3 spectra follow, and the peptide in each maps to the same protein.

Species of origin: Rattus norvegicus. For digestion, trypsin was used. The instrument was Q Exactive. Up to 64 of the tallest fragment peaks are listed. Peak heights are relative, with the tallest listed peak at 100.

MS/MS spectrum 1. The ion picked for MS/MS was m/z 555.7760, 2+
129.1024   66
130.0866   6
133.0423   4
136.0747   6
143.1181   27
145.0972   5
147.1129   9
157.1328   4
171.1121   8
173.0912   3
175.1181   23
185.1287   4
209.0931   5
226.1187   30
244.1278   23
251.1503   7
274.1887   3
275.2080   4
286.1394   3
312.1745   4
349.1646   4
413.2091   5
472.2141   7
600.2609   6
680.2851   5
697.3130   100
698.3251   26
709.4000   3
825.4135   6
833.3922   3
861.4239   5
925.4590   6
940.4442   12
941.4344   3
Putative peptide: GIDKPQC[Carbamidomethyl]HR (secure, 99%)
Ions assigned:
129.1024   66 ?
130.0866   6 ?
133.0423   4 Imm-C(cam)
136.0747   6 ?
143.1181   27 a2
145.0972   5 ?
147.1129   9 ?
157.1328   4 ?
171.1121   8 b2
173.0912   3 ?
175.1181   23 y1
185.1287   4 ?
209.0931   5 ?
226.1187   30 int. PQ
244.1278   23 int. DK
251.1503   7 ?
274.1887   3 ?
275.2080   4 ?
286.1394   3 b3
312.1745   4 y2
349.1646   4 y5(2+)
413.2091   5 y6(2+)
472.2141   7 y3
600.2609   6 y4
680.2851   5 y5-17
697.3130   100 y5
698.3251   26 ?
709.4000   3 ?
825.4135   6 y6
833.3922   3 ?
861.4239   5 ?
925.4590   6 ?
940.4442   12 y7
941.4344   3 ?

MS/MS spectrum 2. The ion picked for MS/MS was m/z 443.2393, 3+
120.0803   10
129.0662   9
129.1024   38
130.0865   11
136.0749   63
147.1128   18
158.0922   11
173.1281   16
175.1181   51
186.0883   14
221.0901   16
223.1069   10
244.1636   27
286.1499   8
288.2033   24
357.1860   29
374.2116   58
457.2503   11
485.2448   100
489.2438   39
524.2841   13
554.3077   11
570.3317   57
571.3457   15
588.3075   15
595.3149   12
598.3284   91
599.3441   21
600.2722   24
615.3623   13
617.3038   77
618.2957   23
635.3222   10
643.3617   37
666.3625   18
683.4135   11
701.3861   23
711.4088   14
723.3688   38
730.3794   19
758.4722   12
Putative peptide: RAEQLLQDAQR (secure, 99%)
Ions assigned:
120.0803   10 ?
129.0662   9 ?
129.1024   38 ?
130.0865   11 ?
136.0749   63 ?
147.1128   18 ?
158.0922   11 y1-17
173.1281   16 ?
175.1181   51 y1
186.0883   14 ?
221.0901   16 ?
223.1069   10 ?
244.1636   27 ?
286.1499   8 y2-17
288.2033   24 ?
357.1860   29 b3
374.2116   58 y3
457.2503   11 a4
485.2448   100 b4
489.2438   39 y4
524.2841   13 ?
554.3077   11 ?
570.3317   57 a5
571.3457   15 ?
588.3075   15 ?
595.3149   12 ?
598.3284   91 b5
599.3441   21 ?
600.2722   24 y5-17
615.3623   13 ?
617.3038   77 y5
618.2957   23 ?
635.3222   10 ?
643.3617   37 ?
666.3625   18 ?
683.4135   11 a6
701.3861   23 ?
711.4088   14 b6
723.3688   38 ?
730.3794   19 y6
758.4722   12 ?

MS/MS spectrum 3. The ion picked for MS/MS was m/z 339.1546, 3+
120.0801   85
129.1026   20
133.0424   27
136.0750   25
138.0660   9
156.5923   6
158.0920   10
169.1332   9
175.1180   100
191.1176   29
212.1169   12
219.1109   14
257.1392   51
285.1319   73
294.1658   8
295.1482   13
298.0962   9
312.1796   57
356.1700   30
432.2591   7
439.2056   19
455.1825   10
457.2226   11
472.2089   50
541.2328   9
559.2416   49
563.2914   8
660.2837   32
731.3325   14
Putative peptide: HFATSC[Carbamidomethyl]HR (secure, 99%)
Ions assigned:
120.0801   85 Imm-F
129.1026   20 ?
133.0424   27 Imm-C(cam)
136.0750   25 ?
138.0660   9 ?
156.5923   6 y2(2+)
158.0920   10 y1-17
169.1332   9 ?
175.1180   100 y1
191.1176   29 int. FA-28
212.1169   12 ?
219.1109   14 int. FA
257.1392   51 a2
285.1319   73 b2
294.1658   8 y2-18
295.1482   13 y2-17
298.0962   9 int. C[Carbamidomethyl]H
312.1796   57 y2
356.1700   30 b3
432.2591   7 ?
439.2056   19 b4-18
455.1825   10 y3-17
457.2226   11 b4
472.2089   50 y3
541.2328   9 y4-18
559.2416   49 y4
563.2914   8 ?
660.2837   32 y5
731.3325   14 y6

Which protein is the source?
Laminin subunit beta-2 (Lamb2, P15800).